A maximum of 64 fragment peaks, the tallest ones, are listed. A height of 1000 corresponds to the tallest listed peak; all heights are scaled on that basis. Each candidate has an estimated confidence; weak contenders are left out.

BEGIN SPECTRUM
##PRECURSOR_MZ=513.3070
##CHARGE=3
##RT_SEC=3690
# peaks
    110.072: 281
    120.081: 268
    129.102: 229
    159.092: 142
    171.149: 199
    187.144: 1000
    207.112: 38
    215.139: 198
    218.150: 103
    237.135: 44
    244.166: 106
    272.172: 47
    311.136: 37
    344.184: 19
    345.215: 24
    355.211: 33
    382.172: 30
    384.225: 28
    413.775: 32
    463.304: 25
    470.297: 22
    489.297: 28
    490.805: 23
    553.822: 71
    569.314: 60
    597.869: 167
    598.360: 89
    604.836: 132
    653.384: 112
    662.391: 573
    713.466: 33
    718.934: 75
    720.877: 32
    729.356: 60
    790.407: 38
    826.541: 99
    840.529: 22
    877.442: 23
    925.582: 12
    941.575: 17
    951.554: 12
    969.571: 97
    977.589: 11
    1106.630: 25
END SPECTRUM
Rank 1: TLETLIRLATAHAK, highly likely
Molecular formula: C68H120N20O20
Error: +0.3 ppm
Matched intensity: 60%
Organism: Mus musculus
Precursor neutral mass: 1536.899 Da
Peak annotations: 218.150 [y2]; 355.211 [y3]; 490.805 [y9^2]; 597.869 [y11^2]; 662.391 [y12^2]; 718.934 [y13^2]; 215.139 [b2]; 344.184 [b3]; 129.102 [y1-H2O]; 653.384 [b6-H2O]; 187.144 [a2]; 110.072 [imm. H]

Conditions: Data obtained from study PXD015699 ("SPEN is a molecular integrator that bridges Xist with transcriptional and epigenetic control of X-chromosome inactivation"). Species: Mus musculus. Experimental condition: material: nuclear extract; extract: GFP-trap immunoprecipitate. The peptides result from digestion with trypsin. Fragmentation by HCD; spectra measured on Q Exactive HF-X.